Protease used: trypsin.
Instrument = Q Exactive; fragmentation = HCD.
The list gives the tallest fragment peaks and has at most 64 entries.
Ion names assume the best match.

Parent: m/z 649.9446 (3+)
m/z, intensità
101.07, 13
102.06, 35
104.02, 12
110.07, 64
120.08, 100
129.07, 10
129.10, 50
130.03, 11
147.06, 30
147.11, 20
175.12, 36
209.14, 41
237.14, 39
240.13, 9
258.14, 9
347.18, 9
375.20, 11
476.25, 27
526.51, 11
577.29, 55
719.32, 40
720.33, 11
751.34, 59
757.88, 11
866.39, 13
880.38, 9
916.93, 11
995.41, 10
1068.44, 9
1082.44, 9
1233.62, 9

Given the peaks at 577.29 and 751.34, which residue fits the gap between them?
Observed 174.05, residue mass 174.05, matched to cysteine (C) with propionamide.

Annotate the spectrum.
| m/z | ion |
|---|---|
| 175.12 | y1 |
| 375.20 | y3 |
| 476.25 | y4 |
| 577.29 | y5 |
| 751.34 | y6 |
| 880.38 | y7 |
| 995.41 | y8 |
| 1082.44 | y9 |
| 719.32 | b7 |
| 866.39 | b8 |
| 1068.44 | b10 |
| 102.06 | imm E |
| 120.08 | imm F |

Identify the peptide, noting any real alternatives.
KSSADTEFSDEC[Propionamide]TTAER
Posterior probability: 90%

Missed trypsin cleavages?
The chain stayed uncut after K1, which makes 1.